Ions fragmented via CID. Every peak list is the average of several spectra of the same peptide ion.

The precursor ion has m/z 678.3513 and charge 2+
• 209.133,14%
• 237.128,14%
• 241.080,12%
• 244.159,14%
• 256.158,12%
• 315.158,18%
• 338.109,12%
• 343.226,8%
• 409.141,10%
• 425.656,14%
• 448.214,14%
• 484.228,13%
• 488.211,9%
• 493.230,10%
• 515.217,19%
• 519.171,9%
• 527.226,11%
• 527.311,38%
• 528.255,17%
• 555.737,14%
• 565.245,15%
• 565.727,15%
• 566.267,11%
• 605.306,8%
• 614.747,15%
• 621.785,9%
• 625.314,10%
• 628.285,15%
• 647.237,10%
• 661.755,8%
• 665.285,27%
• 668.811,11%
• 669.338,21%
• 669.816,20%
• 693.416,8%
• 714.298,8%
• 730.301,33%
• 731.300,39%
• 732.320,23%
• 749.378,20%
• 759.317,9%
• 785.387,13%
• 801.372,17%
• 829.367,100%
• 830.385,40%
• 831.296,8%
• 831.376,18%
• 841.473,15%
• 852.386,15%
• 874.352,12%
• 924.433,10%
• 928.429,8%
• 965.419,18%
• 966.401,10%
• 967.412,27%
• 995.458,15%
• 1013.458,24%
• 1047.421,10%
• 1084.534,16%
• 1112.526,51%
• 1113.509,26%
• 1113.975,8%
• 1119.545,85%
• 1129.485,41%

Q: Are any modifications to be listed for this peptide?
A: No reportable modification.

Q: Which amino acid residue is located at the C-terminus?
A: K (lysine).

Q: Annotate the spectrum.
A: y2 +PK = 244.159, y3 +V = 343.226, y5 +PS = 527.311, y8 +SQV = 841.473, y10 +DY = 1119.545, b2 +HV = 237.128, b4 +DY = 515.217, b6 +SQ = 730.301, b7 +V = 829.367, b9 +PS = 1013.458, b10 +V = 1112.526, b11^2 +P = 605.306, b9-H2O = 995.458, a2 = 209.133, a7 = 801.372, a10 = 1084.534, parent-H2O^2 = 669.338, parent-NH3^2 = 669.816, SQV internal = 315.158, b7+i = 830.385, b7+2i = 831.376

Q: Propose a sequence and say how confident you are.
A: HVDYSQVPSVPK (firm, 99%)